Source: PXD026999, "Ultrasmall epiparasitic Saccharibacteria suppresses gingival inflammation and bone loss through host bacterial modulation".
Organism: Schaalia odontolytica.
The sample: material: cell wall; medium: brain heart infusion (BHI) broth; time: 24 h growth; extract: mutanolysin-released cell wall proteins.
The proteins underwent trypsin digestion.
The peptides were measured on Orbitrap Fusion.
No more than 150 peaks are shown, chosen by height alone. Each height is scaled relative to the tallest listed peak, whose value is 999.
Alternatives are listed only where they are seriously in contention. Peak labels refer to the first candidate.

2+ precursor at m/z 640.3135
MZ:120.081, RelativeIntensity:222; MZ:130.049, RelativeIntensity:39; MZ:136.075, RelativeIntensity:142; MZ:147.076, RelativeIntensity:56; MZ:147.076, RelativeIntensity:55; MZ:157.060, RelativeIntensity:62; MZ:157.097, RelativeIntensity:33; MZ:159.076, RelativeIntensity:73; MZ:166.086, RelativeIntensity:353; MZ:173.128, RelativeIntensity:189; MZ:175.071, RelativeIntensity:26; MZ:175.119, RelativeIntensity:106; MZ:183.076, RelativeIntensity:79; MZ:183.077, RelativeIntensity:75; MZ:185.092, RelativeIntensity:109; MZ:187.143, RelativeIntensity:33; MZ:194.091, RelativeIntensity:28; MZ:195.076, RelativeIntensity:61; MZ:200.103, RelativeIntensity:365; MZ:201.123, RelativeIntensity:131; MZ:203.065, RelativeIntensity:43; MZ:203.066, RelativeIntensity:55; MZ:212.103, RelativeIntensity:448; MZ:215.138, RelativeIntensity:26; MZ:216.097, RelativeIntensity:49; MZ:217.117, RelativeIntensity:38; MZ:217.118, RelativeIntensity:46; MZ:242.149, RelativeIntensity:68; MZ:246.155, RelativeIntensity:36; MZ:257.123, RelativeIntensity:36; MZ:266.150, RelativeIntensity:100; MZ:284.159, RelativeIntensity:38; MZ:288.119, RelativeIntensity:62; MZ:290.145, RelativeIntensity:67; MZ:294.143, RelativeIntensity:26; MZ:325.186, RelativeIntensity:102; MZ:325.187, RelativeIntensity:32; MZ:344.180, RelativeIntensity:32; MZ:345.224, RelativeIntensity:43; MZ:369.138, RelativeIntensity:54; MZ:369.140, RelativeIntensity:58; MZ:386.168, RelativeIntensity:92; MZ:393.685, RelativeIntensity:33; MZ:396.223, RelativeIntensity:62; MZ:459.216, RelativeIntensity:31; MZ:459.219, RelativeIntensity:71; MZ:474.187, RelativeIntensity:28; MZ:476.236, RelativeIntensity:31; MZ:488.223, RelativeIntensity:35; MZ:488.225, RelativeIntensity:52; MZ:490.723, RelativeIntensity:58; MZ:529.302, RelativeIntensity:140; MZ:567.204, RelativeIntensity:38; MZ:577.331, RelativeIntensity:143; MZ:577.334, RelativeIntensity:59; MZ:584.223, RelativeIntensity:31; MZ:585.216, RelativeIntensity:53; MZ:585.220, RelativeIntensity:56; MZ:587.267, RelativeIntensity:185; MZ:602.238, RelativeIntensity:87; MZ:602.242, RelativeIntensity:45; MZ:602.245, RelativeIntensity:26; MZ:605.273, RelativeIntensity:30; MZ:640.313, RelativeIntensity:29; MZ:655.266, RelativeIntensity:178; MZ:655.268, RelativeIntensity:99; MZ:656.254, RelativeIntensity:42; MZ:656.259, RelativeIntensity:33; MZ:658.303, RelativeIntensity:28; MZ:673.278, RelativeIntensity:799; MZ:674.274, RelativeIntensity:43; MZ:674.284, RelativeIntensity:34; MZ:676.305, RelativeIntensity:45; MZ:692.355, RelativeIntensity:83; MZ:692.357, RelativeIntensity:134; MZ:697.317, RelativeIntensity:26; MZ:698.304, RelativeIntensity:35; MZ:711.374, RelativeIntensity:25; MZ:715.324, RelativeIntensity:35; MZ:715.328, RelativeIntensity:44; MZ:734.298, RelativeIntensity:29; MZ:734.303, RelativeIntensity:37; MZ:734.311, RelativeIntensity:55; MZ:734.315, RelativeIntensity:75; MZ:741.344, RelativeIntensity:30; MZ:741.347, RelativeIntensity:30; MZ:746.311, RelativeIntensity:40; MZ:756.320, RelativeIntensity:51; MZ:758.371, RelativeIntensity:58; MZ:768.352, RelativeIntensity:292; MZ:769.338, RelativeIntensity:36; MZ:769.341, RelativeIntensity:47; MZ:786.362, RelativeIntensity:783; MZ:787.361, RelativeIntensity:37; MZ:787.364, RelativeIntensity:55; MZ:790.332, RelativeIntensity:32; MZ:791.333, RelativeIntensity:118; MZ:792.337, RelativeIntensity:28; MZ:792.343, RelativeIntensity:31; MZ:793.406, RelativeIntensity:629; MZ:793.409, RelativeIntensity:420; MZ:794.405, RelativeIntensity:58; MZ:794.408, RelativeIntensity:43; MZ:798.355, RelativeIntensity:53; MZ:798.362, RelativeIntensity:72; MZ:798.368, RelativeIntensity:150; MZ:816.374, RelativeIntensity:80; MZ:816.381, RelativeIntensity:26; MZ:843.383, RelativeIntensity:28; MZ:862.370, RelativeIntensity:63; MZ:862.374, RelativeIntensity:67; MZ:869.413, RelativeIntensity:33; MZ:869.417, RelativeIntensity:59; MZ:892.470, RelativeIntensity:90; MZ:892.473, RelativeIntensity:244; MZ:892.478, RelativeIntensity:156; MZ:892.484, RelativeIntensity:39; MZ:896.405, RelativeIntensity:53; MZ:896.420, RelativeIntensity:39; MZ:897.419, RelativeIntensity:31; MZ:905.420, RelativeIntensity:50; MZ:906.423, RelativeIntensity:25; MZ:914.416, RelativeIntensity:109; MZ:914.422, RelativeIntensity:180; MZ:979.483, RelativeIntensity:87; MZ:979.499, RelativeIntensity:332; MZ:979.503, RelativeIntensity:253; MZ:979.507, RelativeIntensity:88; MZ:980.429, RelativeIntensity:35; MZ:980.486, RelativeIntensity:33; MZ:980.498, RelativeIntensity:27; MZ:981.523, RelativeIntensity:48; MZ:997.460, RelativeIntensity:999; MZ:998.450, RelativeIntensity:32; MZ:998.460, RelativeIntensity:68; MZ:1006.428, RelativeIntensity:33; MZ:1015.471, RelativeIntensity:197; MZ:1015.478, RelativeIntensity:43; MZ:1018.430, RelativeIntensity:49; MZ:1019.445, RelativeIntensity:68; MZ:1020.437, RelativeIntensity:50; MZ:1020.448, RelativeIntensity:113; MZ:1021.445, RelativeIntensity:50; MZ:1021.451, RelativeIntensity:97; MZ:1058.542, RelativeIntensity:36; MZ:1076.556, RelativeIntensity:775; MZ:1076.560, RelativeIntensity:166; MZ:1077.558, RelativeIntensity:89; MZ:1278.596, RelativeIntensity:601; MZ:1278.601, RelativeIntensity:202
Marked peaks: 166.086 y1, 200.103 b2, 257.123 b3, 386.168 b4, 602.242 b6, 673.278 b7, 786.362 b8, 914.422 b9, 1015.471 b10, 183.077 b2-17, 369.140 b4-17, 585.216 b6-17, 655.268 b7-18, 656.254 b7-17, 768.352 b8-18, 769.338 b8-17, 896.405 b9-18, 997.460 b10-18, 998.450 b10-17, 758.371 a8, 640.313 prec^2, 288.119 internal-SEA, 120.081 imm F, 674.284 b7 M+1, 787.361 b8 M+1, 787.364 b8 M+1, 998.460 b10-18 M+1
Putative peptide: AQGESEAIQTVF (prob. 0.99)
PTMs: none
Cleavages seen: 9 of 11
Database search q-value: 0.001
Neutral mass: 1278.612 Da